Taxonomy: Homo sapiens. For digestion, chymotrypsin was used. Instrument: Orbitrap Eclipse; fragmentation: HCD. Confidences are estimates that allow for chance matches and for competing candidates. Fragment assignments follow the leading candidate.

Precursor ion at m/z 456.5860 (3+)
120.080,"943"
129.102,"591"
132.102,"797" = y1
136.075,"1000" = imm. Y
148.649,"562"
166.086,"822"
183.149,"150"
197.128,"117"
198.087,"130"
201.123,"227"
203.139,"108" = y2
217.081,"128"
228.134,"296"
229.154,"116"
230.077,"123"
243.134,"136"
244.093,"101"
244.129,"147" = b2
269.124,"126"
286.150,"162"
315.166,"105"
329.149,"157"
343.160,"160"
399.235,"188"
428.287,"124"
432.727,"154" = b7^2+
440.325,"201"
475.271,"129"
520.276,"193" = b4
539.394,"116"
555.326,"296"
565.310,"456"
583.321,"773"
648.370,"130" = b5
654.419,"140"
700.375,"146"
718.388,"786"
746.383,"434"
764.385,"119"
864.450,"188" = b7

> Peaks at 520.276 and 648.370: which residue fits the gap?
The separation is 128.094, consistent with lysine (K) at residue mass 128.095.

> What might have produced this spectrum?
#1 KDYLKTDISTAL [almost certain]

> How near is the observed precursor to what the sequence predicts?
Theoretical m/z = 456.5854, thus error = +1.3 ppm.

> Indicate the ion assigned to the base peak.
It is imm. Y at m/z 136.075: the immonium ion of tyrosine.

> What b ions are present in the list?
b2, b4, b5 and b7.